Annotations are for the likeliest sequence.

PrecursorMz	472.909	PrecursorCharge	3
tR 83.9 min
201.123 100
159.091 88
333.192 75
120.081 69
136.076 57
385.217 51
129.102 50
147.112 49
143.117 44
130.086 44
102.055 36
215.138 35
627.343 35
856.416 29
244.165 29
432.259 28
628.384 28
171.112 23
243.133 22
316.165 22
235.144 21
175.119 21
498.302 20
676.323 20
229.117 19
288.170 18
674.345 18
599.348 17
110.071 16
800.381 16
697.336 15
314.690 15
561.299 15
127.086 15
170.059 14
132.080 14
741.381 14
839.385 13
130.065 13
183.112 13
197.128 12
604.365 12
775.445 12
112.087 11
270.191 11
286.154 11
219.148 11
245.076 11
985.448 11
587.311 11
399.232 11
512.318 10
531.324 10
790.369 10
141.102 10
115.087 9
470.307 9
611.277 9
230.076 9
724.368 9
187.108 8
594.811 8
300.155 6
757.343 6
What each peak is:
mz,ion
147.112,y1
333.192,y2
432.259,y3
561.299,y4
676.323,y5
790.369,y6
229.117,b2
385.217,b3
498.302,b4
627.343,b5
741.381,b6
856.416,b7
985.448,b8
129.102,y1-18
130.086,y1-17
316.165,y2-17
724.368,b6-17
839.385,b7-17
201.123,a2
470.307,a4
599.348,a5
215.138,int(LE-28)
230.076,int(ND)
243.133,int(LE)
245.076,int(DE)
270.191,int(LR)
286.154,int(VW)
399.232,int(RLE)
512.318,int(LRLE)
102.055,E immonium
112.087,R-17 immonium
159.091,W immonium
Match: DLRLENDEVWK
Probability correct: 99%
Mods: none | Molecular formula: C62H97N17O21 | Calculated monoisotopic mass: 1415.7045 Da | Matched intensity: 61% | Bonds covered: 9 of 10 | From protein: SRGAP (MEDL_34424, A0A8S3SW40) | Taxon: Mytilus edulis | Neutral mass: 1415.705 Da | Stretches of unproven order: D1-L2

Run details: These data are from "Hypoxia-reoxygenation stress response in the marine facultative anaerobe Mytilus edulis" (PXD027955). Organism: Mytilus edulis. Recorded for this sample: material: digestive gland mitochondria; extract: phosphoprotein enrichment; treatment: normoxic control. The protease used was trypsin. Measurements were performed with Q Exactive as the instrument.